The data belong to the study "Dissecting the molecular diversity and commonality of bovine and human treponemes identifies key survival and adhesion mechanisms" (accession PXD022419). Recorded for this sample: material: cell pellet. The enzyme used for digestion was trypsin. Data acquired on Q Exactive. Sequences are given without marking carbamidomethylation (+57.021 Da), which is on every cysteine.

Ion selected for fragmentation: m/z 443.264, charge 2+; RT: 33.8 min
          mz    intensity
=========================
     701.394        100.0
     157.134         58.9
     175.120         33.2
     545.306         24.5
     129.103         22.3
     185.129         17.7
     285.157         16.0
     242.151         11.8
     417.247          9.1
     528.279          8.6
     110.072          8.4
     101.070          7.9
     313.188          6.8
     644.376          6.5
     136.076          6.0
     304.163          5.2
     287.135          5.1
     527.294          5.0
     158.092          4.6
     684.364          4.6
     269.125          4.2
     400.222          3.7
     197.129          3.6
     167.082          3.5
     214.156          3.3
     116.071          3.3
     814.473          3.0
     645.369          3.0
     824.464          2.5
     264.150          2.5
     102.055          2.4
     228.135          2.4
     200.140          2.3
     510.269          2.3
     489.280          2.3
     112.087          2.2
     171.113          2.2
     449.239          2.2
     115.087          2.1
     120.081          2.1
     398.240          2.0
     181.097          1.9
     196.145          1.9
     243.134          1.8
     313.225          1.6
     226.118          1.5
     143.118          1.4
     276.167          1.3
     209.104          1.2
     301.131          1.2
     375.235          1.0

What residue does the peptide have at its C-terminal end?
R, that is, arginine.

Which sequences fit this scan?
ALGVQIER
P(correct): 0.99

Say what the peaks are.
immonium Q = 101.070 | immonium E = 102.055 | immonium R-NH3 = 112.087 | internal LG-CO = 143.118 | a2 = 157.134 | y1-NH3 = 158.092 | internal LG = 171.113 | y1 = 175.120 | b2 = 185.129 | internal VQ-CO = 200.140 | a3 = 214.156 | internal VQ = 228.135 | b3 = 242.151 | internal IE = 243.134 | y4-H2O^2 = 264.150 | internal GVQ = 285.157 | y2-NH3 = 287.135 | y2 = 304.163 | internal LGVQ = 398.240 | y3-NH3 = 400.222 | y3 = 417.247 | y4-H2O = 527.294 | y4-NH3 = 528.279 | y4 = 545.306 | y5 = 644.376 | y6-NH3 = 684.364 | y6 = 701.394 | y7 = 814.473

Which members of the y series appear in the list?
y1, y2, y3, y4, y5, y6 and y7.